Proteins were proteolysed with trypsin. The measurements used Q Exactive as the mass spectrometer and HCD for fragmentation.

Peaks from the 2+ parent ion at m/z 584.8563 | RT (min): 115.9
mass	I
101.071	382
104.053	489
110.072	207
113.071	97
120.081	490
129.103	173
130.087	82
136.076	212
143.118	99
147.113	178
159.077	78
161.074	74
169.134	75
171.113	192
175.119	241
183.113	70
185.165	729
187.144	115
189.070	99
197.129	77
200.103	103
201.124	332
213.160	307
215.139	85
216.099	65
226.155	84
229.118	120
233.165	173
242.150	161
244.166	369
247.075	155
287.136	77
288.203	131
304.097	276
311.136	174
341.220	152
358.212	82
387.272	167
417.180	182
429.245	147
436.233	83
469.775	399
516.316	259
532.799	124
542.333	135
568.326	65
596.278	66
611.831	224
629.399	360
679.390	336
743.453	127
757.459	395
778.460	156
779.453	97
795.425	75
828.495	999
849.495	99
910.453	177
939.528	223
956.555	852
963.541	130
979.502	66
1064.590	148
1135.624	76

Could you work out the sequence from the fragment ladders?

Precursor: m/z 584.8563; charge: 2+; neutral mass: 1167.698 Da.

y ions, from the C-terminus, starting at water plus a proton (19.018):
y1 175.119: +156.101 = R
y2 288.203: +113.084 = L/I
y3 387.272: +99.069 = V
y4 516.316: +129.044 = E
y5 629.399: +113.083 = L/I
y6 757.459: +128.060 = Q
y7 828.495: +71.036 = A
y8 956.555: +128.060 = Q
Beyond the last y ion, up to the whole peptide (MH+): 212.15 = possibly L/I + V

Beginning at a proton (1.007), read the b ions from the N-terminus:
b2 213.160: +212.153 = possibly L/I + V
b3 341.220: +128.060 = Q

Reading, N- to C-terminus: [gap 212.153]QAQLEVLR (unresolved stretches are given as masses). Each L may be isoleucine.

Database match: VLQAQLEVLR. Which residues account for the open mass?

VL accounts for the 212.153 gap (calc. 212.152).
Its calculated mass is 1167.698 Da, and the precursor gives 1167.698.

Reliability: very high
Interpreted peaks:
m/z 175.119: y(1)
m/z 288.203: y(2)
m/z 387.272: y(3)
m/z 516.316: y(4)
m/z 629.399: y(5)
m/z 757.459: y(6)
m/z 828.495: y(7)
m/z 956.555: y(8)
m/z 213.160: b(2)
m/z 341.220: b(3)
m/z 939.528: y(8)-17
m/z 469.775: y(8)-18^2
m/z 185.165: a(2)
m/z 101.071: imm Q
Probable second peptide in the scan: LGMDISATNAVHIANPK, 3+, precursor 584.64. Ions: y(1) 147.113, b(2) 171.113, y(2) 244.166, b(4) 417.180, y(4) 429.245, y(5) 542.333, y(6) 679.390, y(7) 778.460, y(8) 849.495, y(9) 963.541, y(10) 1064.590, y(11) 1135.624